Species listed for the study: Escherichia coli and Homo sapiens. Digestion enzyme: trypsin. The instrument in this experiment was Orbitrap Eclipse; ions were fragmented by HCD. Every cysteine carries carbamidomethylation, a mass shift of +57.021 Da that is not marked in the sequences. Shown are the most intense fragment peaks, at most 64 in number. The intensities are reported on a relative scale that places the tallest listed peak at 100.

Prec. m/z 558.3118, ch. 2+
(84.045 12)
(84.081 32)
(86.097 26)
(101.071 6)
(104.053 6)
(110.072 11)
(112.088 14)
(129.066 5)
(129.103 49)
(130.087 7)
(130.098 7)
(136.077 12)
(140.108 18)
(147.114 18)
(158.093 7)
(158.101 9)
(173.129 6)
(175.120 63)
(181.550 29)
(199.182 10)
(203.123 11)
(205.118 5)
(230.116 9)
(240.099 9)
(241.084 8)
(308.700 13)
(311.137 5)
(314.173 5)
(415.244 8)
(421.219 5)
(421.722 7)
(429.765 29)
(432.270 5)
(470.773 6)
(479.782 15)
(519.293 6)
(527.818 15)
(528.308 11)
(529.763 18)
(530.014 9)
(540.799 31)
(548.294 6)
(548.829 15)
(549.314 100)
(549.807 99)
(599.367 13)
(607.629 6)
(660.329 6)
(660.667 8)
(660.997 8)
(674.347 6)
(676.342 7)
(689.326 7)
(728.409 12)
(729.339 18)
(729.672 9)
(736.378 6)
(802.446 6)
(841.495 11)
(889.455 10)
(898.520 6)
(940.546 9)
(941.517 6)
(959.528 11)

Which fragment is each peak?
m/z 175.120: y1 +R
m/z 432.270: y3 +TR
m/z 308.700: y4^2 +K[Propionyl]
m/z 429.765: y6^2 +LE
m/z 941.517: b7
m/z 158.093: y1-NH3
m/z 415.244: y3-NH3
m/z 599.367: y4-NH3
m/z 728.409: y5-NH3
m/z 841.495: y6-NH3
m/z 240.099: b2-H2O
m/z 241.084: b2-NH3
m/z 101.071: a1
m/z 230.116: a2
m/z 549.314: precursor-H2O^2
m/z 549.807: precursor-NH3^2
m/z 314.173: int EK[Propionyl]
m/z 528.308: int LEK[Propionyl]T
m/z 84.045: imm E-H2O
m/z 86.097: imm L/I
m/z 112.088: imm R-NH3

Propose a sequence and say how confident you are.
QELEK[Propionyl]TRR
Confidence in the match: 0.90

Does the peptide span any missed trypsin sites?
Number missed: 1, directly after R7.

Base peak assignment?
m/z 549.314: precursor-H2O^2, the whole peptide after loss of water.

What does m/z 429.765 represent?
The ion at m/z 429.765 is y6^2, corresponding to the last 6 residues (LEKTRR), charge 2+.

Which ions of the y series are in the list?
y1, y3, y4 and y6.